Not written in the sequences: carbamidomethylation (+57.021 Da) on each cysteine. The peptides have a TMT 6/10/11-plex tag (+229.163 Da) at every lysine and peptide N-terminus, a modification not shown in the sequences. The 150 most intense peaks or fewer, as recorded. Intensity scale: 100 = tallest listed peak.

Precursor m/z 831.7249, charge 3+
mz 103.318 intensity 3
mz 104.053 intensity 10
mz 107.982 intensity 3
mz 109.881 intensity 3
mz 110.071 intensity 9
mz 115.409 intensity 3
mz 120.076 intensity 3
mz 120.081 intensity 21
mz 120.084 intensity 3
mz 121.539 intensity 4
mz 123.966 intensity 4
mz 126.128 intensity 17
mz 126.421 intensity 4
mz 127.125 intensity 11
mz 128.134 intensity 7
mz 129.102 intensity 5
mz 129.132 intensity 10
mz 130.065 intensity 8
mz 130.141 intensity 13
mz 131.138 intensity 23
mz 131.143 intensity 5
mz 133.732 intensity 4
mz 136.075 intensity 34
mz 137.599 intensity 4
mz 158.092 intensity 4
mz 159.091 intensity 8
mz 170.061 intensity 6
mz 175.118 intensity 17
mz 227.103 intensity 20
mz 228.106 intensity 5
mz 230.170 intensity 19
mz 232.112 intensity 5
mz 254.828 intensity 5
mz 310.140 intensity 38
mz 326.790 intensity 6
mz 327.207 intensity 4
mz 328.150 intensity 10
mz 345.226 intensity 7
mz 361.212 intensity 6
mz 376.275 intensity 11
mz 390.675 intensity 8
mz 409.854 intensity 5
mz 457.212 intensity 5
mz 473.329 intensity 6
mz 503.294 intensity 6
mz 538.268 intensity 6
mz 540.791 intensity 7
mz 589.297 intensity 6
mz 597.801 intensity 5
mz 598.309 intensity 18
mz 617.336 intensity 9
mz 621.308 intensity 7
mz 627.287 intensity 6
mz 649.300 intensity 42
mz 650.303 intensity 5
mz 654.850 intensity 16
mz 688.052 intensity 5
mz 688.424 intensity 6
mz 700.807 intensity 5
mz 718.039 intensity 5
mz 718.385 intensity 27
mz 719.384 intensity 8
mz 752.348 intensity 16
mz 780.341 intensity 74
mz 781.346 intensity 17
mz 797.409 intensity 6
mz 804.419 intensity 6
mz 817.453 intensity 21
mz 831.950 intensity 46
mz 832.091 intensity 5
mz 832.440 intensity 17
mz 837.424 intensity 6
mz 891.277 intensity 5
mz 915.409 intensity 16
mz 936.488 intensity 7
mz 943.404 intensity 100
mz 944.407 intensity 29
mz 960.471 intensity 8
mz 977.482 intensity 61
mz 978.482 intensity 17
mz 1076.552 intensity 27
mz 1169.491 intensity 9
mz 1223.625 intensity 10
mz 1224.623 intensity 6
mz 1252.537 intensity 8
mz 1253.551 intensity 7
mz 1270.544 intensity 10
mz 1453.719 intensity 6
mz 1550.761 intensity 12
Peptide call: MCQMYPETFVCVTNSAGIR
P(correct): 0.99
Formula: C103[13C]4H170N27[15N]O32S4
Theoretical neutral mass: 2492.1523 Da
Mass error: +0.2 ppm
Intensity explained: 72%
Backbone bonds with an ion: 15 of 18
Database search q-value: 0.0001
Neutral mass: 2492.153 Da
Residues the ladder does not order: C2-Q3, S15-A16, G17-I18
Assignments: 943.404 b(5) | 780.341 b(4) | 977.482 y(9) | 649.300 b(3) | 310.140 internal-PET-H2O | 136.075 immonium Y | 944.407 b(5) isotope | 718.385 y(7) | 1076.552 y(10) | 131.138 tag reporter | 817.453 y(8) | 120.081 immonium F | 227.103 internal-PE | 230.170 whole tag | 978.482 y(9) isotope | 781.346 b(4) isotope | 175.118 y(1) | 126.128 tag reporter | 752.348 a(4) | 915.409 a(5) | 130.141 tag reporter | 1550.761 y(14) | 127.125 tag reporter | 328.150 internal-PET | 129.132 tag reporter | 104.053 immonium M | 1223.625 y(11) | 1270.544 b(8) | 617.336 y(6) | 1169.491 b(7) | 719.384 y(7) isotope | 1252.537 b(8)-H2O | 345.226 y(3) | 621.308 a(3) | 128.134 tag reporter | 1253.551 b(8)-H2O isotope | 1453.719 y(13) | 1224.623 y(11) isotope | 361.212 b(1) | 503.294 y(5) | 650.303 b(3) isotope | 228.106 internal-PE isotope | 131.143 tag reporter | 158.092 y(1)-NH3

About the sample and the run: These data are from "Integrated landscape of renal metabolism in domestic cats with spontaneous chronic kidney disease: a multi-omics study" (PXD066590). Sample source (organism): Felis catus. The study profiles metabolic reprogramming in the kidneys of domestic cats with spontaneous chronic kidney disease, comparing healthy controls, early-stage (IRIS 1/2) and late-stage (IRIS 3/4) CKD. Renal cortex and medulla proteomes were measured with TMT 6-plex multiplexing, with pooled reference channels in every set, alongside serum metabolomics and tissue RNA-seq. Sample conditions: material: kidney medulla. Protease: trypsin. The data come from Orbitrap Fusion Lumos.